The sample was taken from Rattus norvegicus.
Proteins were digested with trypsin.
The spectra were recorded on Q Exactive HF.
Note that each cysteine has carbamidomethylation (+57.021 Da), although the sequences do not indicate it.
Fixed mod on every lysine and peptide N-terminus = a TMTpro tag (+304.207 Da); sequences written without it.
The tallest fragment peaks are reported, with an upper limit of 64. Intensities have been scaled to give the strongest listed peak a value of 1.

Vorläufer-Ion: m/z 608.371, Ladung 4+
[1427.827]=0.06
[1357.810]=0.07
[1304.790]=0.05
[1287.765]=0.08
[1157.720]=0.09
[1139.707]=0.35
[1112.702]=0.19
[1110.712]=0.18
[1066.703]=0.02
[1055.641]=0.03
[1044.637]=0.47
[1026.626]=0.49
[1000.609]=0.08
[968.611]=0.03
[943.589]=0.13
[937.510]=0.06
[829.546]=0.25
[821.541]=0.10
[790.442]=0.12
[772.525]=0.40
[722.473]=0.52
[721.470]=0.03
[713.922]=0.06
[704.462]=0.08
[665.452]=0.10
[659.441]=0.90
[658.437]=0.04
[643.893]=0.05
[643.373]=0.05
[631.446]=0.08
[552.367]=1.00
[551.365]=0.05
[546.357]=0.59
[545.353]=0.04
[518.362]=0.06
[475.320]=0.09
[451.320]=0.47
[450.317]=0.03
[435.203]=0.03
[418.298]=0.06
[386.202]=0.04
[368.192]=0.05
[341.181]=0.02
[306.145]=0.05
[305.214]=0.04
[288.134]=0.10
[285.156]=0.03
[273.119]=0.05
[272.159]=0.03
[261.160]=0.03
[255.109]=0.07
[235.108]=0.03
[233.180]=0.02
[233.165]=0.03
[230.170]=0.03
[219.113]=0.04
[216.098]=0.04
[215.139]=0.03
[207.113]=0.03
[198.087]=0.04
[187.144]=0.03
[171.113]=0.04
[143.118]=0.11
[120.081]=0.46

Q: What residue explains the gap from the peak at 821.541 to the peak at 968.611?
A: The interval measures 147.070 and matches phenylalanine (F), residue mass 147.068.

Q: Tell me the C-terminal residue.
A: That is lysine (K).

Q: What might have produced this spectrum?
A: {"LGAILGNTIFASFVGITK": 0.99}

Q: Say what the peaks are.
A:
552.367  y2+
659.441  b4+
546.357  b3+
722.473  y4+
1026.626  b8-H2O+
451.320  y1+
1044.637  b8+
120.081  immonium F
772.525  b5+
1139.707  b9-H2O+
829.546  b6+
943.589  b7+
143.118  LG-CO internal
821.541  y5+
665.452  y3+
288.134  FAS-H2O internal
1157.720  b9+
475.320  b2+
631.446  a4+
1287.765  b10-NH3+
704.462  y4-H2O+
1357.810  b11-H2O+
255.109  GNT-H2O internal
518.362  a3+
418.298  b1+
306.145  FAS internal
273.119  GNT internal
1304.790  b10+
216.098  NT internal
305.214  cleaved tag
198.087  NT-H2O internal
171.113  LG internal
219.113  FA internal
386.202  LGNT internal
1055.641  y7+
187.144  TI-CO internal
235.108  SF internal
261.160  IF internal
207.113  SF-CO internal
215.139  TI internal
285.156  LGN internal
233.165  IF-CO internal
272.159  GIT internal
968.611  y6+

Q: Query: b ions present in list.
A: b1, b2, b3, b4, b5, b6, b7, b8, b9 and b10.

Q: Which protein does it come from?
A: Synaptic vesicle glycoprotein 2B (Sv2b, Q63564), residues 636 to 653.